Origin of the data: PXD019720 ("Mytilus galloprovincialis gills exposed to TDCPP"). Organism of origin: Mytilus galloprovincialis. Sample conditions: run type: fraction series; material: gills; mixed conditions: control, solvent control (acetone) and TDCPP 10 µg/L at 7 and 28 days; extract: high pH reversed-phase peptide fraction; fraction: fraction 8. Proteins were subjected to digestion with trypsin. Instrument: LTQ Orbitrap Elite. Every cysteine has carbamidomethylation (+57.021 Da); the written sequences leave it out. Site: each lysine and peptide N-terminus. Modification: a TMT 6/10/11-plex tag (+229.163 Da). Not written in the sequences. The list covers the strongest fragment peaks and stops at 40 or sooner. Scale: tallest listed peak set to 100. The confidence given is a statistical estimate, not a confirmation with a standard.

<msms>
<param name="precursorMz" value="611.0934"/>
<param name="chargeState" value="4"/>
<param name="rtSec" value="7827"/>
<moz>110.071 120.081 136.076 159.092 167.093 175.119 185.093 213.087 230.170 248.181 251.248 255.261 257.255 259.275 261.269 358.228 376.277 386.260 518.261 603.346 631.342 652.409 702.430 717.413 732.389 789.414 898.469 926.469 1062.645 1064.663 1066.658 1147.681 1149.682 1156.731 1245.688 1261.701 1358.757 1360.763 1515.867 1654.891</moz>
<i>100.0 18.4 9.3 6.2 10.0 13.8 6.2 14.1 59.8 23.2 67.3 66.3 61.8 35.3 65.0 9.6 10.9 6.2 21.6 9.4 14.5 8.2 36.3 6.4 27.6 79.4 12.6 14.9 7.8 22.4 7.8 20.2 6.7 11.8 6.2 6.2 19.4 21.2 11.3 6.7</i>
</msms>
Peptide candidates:
1) QCITGHPDFPKPGILFR - 99%
Chemical formula: C107[13C]8H179N27[15N]2O27S | Monoisotopic mass: 2440.3455 Da | Precursor error: -0.4 ppm | Explained intensity: 46% | Protein's organism: Mytilus galloprovincialis | Neutral mass: 2440.344 Da | Order not shown by the fragments: P7-D8, P10-K11, P12-F16
What each peak is: 110.071 Imm-H | 120.081 Imm-F | 175.119 y1 | 230.170 tag ion | 358.228 b1 | 518.261 b2 | 603.346 a3 | 631.342 b3 | 652.409 y9++ | 702.430 y6 | 717.413 int(DFPK) | 732.389 b4 | 789.414 b5 | 926.469 b6 | 1156.731 y8 | 1515.867 y11